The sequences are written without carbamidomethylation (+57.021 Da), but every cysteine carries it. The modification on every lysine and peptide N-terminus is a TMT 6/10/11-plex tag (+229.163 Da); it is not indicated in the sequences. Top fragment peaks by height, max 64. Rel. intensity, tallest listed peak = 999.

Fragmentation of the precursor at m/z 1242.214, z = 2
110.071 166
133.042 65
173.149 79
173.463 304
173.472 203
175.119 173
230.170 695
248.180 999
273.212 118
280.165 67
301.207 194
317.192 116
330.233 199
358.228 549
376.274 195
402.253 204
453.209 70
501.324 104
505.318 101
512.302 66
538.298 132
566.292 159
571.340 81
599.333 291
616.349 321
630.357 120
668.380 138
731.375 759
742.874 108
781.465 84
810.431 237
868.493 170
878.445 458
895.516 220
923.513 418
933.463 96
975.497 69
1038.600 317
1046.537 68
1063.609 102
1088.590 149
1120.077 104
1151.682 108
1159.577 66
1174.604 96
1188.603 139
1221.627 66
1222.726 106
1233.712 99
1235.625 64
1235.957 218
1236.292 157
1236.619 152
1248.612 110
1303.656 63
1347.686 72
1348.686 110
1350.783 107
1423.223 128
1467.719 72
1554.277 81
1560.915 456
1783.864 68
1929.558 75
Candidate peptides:
  QPGSPNIPIQAIGLSLYEK, probability 0.99
Calculated monoisotopic mass: 2482.4201 Da | Explained intensity: 42% | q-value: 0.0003 | Residues whose order the peaks leave open: P2-G3, P5-N6, P8-I9, G13-L14
Fragment ions: whole tag at 230.170, a1 at 330.233, b1 at 358.228, y1 at 376.274, internal PGSPN at 453.209, y2 at 505.318, b3 at 512.302, internal PGSPNI at 566.292, a4 at 571.340, b4 at 599.333, y3 at 668.380, y4 at 781.465, b6 at 810.431, y5 at 868.493, a7 at 895.516, b7 at 923.513, y7 at 1038.600, y18++ at 1063.609, y8 at 1151.682, y9 at 1222.726, parent-NH3++ at 1233.712, y10 at 1350.783, y12 at 1560.915

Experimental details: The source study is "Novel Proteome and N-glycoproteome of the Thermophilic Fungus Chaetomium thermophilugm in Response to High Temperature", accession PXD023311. The sample is from Thermochaetoides thermophila. Conditions of this sample: strain: CGMCC 3.17990; material: mycelium; medium: CCM medium; time: 3 days growth; temperature: 30, 50 and 55 °C mixed in one TMT set; fraction: 18. Enzymatic digestion was performed using trypsin. Setup: Q Exactive Plus, HCD.